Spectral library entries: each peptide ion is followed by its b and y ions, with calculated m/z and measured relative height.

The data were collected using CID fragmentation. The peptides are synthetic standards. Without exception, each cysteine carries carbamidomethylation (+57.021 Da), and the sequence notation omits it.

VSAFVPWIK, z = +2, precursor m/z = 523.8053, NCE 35
147.113 | 1 "y1"
187.108 | 195 "b2"
258.145 | 69 "b3"
260.197 | 17 "y2"
272.168 | 2 "y4²⁺"
395.237 | 16 "y6²⁺"
405.213 | 283 "b4"
430.755 | 203 "y7²⁺"
446.276 | 19 "y3"
474.271 | 92 "y8²⁺"
504.282 | 450 "b5"
543.329 | 999 "y4"
601.334 | 10 "b6"
642.397 | 615 "y5"
787.414 | 27 "b7"
789.466 | 635 "y6"
860.503 | 985 "y7"
900.498 | 124 "b8"
947.535 | 213 "y8"

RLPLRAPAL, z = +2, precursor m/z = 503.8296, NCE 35
203.139 | 26 "y2"
264.169 | 2 "y5²⁺"
270.192 | 139 "b2"
300.192 | 207 "y3"
318.719 | 701 "b5²⁺"
320.711 | 1 "y6²⁺"
354.237 | 273 "b6²⁺"
367.245 | 33 "b3"
369.237 | 118 "y7²⁺"
371.229 | 117 "y4"
402.764 | 51 "b7²⁺"
425.779 | 22 "y8²⁺"
438.282 | 154 "b8²⁺"
480.329 | 217 "b4"
527.330 | 32 "y5"
636.430 | 67 "b5"
640.414 | 31 "y6"
707.468 | 12 "b6"
737.467 | 999 "y7"
804.520 | 4 "b7"
850.551 | 442 "y8"
875.557 | 6 "b8"

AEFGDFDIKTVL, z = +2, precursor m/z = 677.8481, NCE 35
201.087 | 31 "b2"
231.170 | 49 "y2"
332.218 | 36 "y3"
348.155 | 60 "b3"
405.177 | 21 "b4"
418.250 | 9 "y7²⁺"
460.313 | 439 "y4"
504.274 | 21 "y9²⁺"
512.243 | 78 "b9²⁺"
520.204 | 112 "b5"
562.767 | 310 "b10²⁺"
573.397 | 120 "y5"
577.808 | 657 "y10²⁺"
612.301 | 999 "b11²⁺"
642.330 | 55 "y11²⁺"
667.272 | 112 "b6"
688.424 | 93 "y6"
782.299 | 105 "b7"
835.492 | 153 "y7"
895.383 | 429 "b8"
950.519 | 84 "y8"
1007.541 | 140 "y9"
1023.478 | 249 "b9"
1124.526 | 312 "b10"
1154.609 | 142 "y10"
1223.594 | 158 "b11"

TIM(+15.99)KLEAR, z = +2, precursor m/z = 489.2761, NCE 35
175.119 | 145 "y1"
215.139 | 137 "b2"
246.156 | 699 "y2"
302.180 | 4 "b5²⁺"
308.692 | 5 "y5²⁺"
362.174 | 102 "b3"
366.702 | 52 "b6²⁺"
375.199 | 154 "y3"
382.210 | 999 "y6²⁺"
402.220 | 88 "b7²⁺"
438.752 | 115 "y7²⁺"
603.353 | 165 "b5"
616.378 | 399 "y5"
732.396 | 486 "b6"
763.413 | 476 "y6"
803.433 | 90 "b7"
876.497 | 3 "y7"

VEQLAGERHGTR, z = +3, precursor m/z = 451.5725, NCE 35
167.098 | 1 "y3²⁺"
175.119 | 3 "y1"
229.118 | 176 "b2"
235.627 | 4 "y4²⁺"
276.167 | 3 "y2"
313.678 | 29 "y5²⁺"
333.188 | 14 "y3"
357.177 | 71 "b3"
378.199 | 22 "y6²⁺"
406.710 | 165 "y7²⁺"
442.228 | 246 "y8²⁺"
442.235 | 246 "b8²⁺"
470.247 | 36 "y4"
470.261 | 36 "b4"
498.770 | 266 "y9²⁺"
510.765 | 20 "b9²⁺"
539.275 | 11 "b10²⁺"
541.298 | 30 "b5"
562.800 | 999 "y10²⁺"
589.799 | 5 "b11²⁺"
598.320 | 5 "b6"
626.348 | 4 "y5"
627.321 | 440 "y11²⁺"
727.362 | 4 "b7"
755.391 | 2 "y6"
812.412 | 1 "y7"
883.449 | 2 "y8"
883.463 | 2 "b8"
1077.544 | 1 "b10"
1124.592 | 1 "y10"

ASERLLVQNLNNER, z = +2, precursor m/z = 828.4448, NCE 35
288.119 | 8 "b3"
304.162 | 27 "y2"
385.232 | 10 "b7²⁺"
418.204 | 28 "y3"
444.220 | 171 "b4"
449.261 | 2 "b8²⁺"
493.754 | 2 "y8²⁺"
506.283 | 21 "b9²⁺"
532.247 | 103 "y4"
550.296 | 24 "y9²⁺"
557.304 | 57 "b5"
562.825 | 13 "b10²⁺"
606.838 | 13 "y10²⁺"
645.331 | 160 "y5"
670.388 | 187 "b6"
676.868 | 68 "b12²⁺"
684.889 | 999 "y11²⁺"
741.389 | 135 "b13²⁺"
749.410 | 104 "y12²⁺"
759.374 | 257 "y6"
769.457 | 321 "b7"
887.433 | 429 "y7"
897.515 | 238 "b8"
986.501 | 512 "y8"
1011.558 | 177 "b9"
1099.585 | 406 "y9"
1124.642 | 183 "b10"
1212.670 | 405 "y10"
1238.685 | 156 "b11"
1352.728 | 96 "b12"
1481.771 | 480 "b13"

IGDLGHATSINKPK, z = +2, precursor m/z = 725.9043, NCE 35
244.166 | 454 "y2"
286.140 | 167 "b3"
372.261 | 99 "y3"
383.198 | 43 "b8²⁺"
394.237 | 34 "y7²⁺"
399.224 | 103 "b4"
429.756 | 30 "y8²⁺"
456.245 | 156 "b5"
483.256 | 80 "b10²⁺"
486.303 | 210 "y4"
498.285 | 342 "y9²⁺"
526.796 | 185 "y10²⁺"
540.278 | 122 "b11²⁺"
583.338 | 839 "y11²⁺"
593.304 | 863 "b6"
599.388 | 196 "y5"
604.325 | 126 "b12²⁺"
640.852 | 409 "y12²⁺"
652.852 | 362 "b13²⁺"
664.341 | 570 "b7"
669.362 | 672 "y13²⁺"
686.420 | 727 "y6"
765.389 | 256 "b8"
787.467 | 650 "y7"
852.421 | 106 "b9"
858.504 | 999 "y8"
965.505 | 237 "b10"
995.563 | 425 "y9"
1052.585 | 451 "y10"
1079.548 | 341 "b11"
1165.669 | 33 "y11"
1207.643 | 887 "b12"
1304.696 | 170 "b13"

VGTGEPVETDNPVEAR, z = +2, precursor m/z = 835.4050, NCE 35
246.156 | 22 "y2"
258.145 | 4 "b3"
315.166 | 5 "b4"
375.199 | 31 "y3"
444.209 | 87 "b5"
451.222 | 1 "y8²⁺"
474.267 | 8 "y4"
515.744 | 2 "y9²⁺"
541.262 | 12 "b6"
565.278 | 4 "y10²⁺"
571.320 | 138 "y5"
613.804 | 222 "y11²⁺"
640.330 | 55 "b7"
678.326 | 11 "y12²⁺"
685.363 | 151 "y6"
706.836 | 18 "y13²⁺"
757.360 | 51 "y14²⁺"
769.373 | 58 "b8"
785.871 | 35 "y15²⁺"
800.390 | 92 "y7"
870.420 | 18 "b9"
901.437 | 237 "y8"
985.447 | 58 "b10"
1030.480 | 266 "y9"
1099.490 | 44 "b11"
1129.548 | 43 "y10"
1196.543 | 3 "b12"
1226.601 | 999 "y11"
1295.611 | 19 "b13"
1355.644 | 20 "y12"
1412.665 | 12 "y13"
1424.654 | 26 "b14"
1495.691 | 10 "b15"
1513.713 | 1 "y14"
1570.734 | 1 "y15"

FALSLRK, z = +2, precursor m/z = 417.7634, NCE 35
147.113 | 27 "y1"
219.113 | 424 "b2"
252.169 | 5 "y4²⁺"
303.214 | 41 "y2"
308.711 | 499 "y5²⁺"
332.197 | 68 "b3"
344.229 | 296 "y6²⁺"
344.711 | 296 "b6²⁺"
419.229 | 1 "b4"
503.330 | 628 "y4"
532.313 | 3 "b5"
616.414 | 999 "y5"
687.451 | 115 "y6"
688.414 | 136 "b6"

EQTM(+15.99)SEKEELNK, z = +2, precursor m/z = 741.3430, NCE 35
258.108 | 238 "b2"
261.156 | 381 "y2"
359.156 | 98 "b3"
374.240 | 658 "y3"
445.235 | 58 "y7²⁺"
488.751 | 219 "y8²⁺"
503.282 | 668 "y4"
506.192 | 59 "b4"
562.269 | 112 "y9²⁺"
593.224 | 198 "b5"
612.792 | 657 "y10²⁺"
632.325 | 611 "y5"
668.290 | 506 "b11²⁺"
676.822 | 999 "y11²⁺"
760.420 | 919 "y6"
850.361 | 87 "b7"
889.463 | 82 "y7"
976.495 | 503 "y8"
979.404 | 490 "b8"
1108.446 | 429 "b9"
1123.530 | 165 "y9"
1221.530 | 226 "b10"
1224.578 | 304 "y10"
1335.573 | 429 "b11"
1352.636 | 150 "y11"

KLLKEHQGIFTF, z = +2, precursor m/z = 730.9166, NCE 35
242.186 | 29 "b2"
267.134 | 62 "y2"
355.270 | 56 "b3"
375.237 | 39 "b6²⁺"
414.202 | 40 "y3"
425.216 | 12 "y7²⁺"
439.266 | 56 "b7²⁺"
483.365 | 151 "b4"
524.319 | 196 "b9²⁺"
527.286 | 42 "y4"
584.308 | 156 "y5"
597.853 | 429 "b10²⁺"
610.327 | 169 "y10²⁺"
648.377 | 978 "b11²⁺"
666.869 | 460 "y11²⁺"
712.366 | 999 "y6"
749.467 | 91 "b6"
849.425 | 101 "y7"
877.525 | 121 "b7"
934.547 | 37 "b8"
978.468 | 102 "y8"
1047.631 | 288 "b9"
1106.563 | 95 "y9"
1194.699 | 79 "b10"
1219.647 | 83 "y10"
1295.747 | 33 "b11"
1332.731 | 27 "y11"

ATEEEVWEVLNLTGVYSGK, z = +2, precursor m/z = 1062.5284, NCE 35
302.135 | 3 "b3"
431.177 | 16 "b4"
454.230 | 105 "y4"
526.293 | 15 "y10²⁺"
553.298 | 24 "y5"
560.220 | 36 "b5"
610.320 | 152 "y6"
640.348 | 29 "y12²⁺"
659.288 | 69 "b6"
711.367 | 111 "y7"
733.388 | 25 "y13²⁺"
824.451 | 78 "y8"
845.368 | 63 "b7"
847.443 | 94 "y15²⁺"
938.494 | 216 "y9"
974.410 | 80 "b8"
976.486 | 999 "y17²⁺"
1051.578 | 123 "y10"
1073.479 | 72 "b9"
1150.647 | 61 "y11"
1186.563 | 103 "b10"
1279.689 | 90 "y12"
1300.606 | 62 "b11"
1413.690 | 95 "b12"
1465.769 | 139 "y13"
1514.737 | 92 "b13"
1564.837 | 26 "y14"
1571.759 | 55 "b14"
1670.827 | 115 "b15"
1693.880 | 27 "y15"
1822.922 | 2 "y16"
1833.891 | 49 "b16"
1920.923 | 27 "b17"
1951.965 | 3 "y17"
1977.944 | 9 "b18"

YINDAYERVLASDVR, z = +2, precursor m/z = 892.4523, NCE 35
274.187 | 276 "y2"
277.155 | 2 "b2"
380.222 | 1 "y7²⁺"
389.214 | 3 "y3"
391.198 | 2 "b3"
458.272 | 14 "y8²⁺"
476.246 | 7 "y4"
506.225 | 4 "b4"
513.238 | 2 "b8²⁺"
522.793 | 1 "y9²⁺"
547.283 | 15 "y5"
562.772 | 1 "b9²⁺"
577.262 | 3 "b5"
604.325 | 3 "y10²⁺"
619.314 | 3 "b10²⁺"
639.844 | 363 "y11²⁺"
660.367 | 24 "y6"
697.357 | 12 "y12²⁺"
698.349 | 1 "b12²⁺"
740.325 | 3 "b6"
754.379 | 9 "y13²⁺"
759.436 | 33 "y7"
805.396 | 1 "b14²⁺"
810.921 | 4 "y14²⁺"
869.368 | 7 "b7"
915.537 | 31 "y8"
1025.469 | 19 "b8"
1044.580 | 2 "y9"
1124.537 | 12 "b9"
1207.643 | 1 "y10"
1237.621 | 27 "b10"
1278.680 | 2 "y11"
1308.658 | 21 "b11"
1393.707 | 1 "y12"
1395.690 | 10 "b12"
1507.750 | 1 "y13"
1510.717 | 999 "b13"
1609.786 | 30 "b14"